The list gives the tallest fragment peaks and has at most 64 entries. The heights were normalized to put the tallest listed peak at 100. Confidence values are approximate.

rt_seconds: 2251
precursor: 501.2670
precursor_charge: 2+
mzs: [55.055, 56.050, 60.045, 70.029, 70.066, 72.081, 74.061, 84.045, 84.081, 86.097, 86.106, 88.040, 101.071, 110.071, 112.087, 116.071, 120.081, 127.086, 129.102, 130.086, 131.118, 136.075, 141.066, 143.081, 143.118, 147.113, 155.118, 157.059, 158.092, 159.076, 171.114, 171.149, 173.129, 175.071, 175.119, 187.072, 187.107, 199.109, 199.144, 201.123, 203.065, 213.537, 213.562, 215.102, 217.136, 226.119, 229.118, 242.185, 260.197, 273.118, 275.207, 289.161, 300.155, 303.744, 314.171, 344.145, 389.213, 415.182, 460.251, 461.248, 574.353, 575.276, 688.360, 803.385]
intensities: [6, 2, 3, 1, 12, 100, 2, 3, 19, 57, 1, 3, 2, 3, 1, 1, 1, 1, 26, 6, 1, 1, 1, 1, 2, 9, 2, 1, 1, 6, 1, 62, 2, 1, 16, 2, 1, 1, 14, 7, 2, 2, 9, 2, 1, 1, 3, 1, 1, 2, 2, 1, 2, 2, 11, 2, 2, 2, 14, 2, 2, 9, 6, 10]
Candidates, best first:
1) VVDIDAVDR	firm, 99%
Formula: C42H72N12O16; Monoisotopic mass: 1000.5189 Da; Error: +0.5 ppm; Intensity explained: 71%; Backbone bonds with an ion: 6 of 8; Protein match: Ribose-5-phosphate isomerase A (rpiA, A0ABN9YYI8); Protein positions: 97-105; Protein's organism: Fructobacillus tropaeoli; Measured neutral mass: 1000.519 Da
Identified fragments:
* 175.12 = y1
* 389.21 = y3
* 460.25 = y4
* 575.28 = y5
* 688.36 = y6
* 803.39 = y7
* 199.14 = b2
* 314.17 = b3
* 158.09 = y1-NH3
* 273.12 = y2-NH3
* 171.15 = a2
* 143.12 = internal AV-CO
* 159.08 = internal DA-CO
* 171.11 = internal AV
* 187.07 = internal DA
* 187.11 = internal VD-CO
* 201.12 = internal DI-CO
* 215.10 = internal VD
* 229.12 = internal DI
* 300.16 = internal IDA
* 344.15 = internal DID
* 415.18 = internal DIDA
* 72.08 = imm. V
* 86.10 = imm. L/I
* 88.04 = imm. D
* 112.09 = imm. R-NH3

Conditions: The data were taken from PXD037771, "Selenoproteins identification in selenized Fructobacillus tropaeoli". Organism of origin: Fructobacillus tropaeoli. Experimental condition: strain: CRL 2034; material: cell-free extract; medium: MRSf; time: 24 h growth; extract: size-exclusion chromatography selenium peak fraction, trypsin digest. The proteins underwent trypsin digestion. Measured on Q Exactive HF (HCD).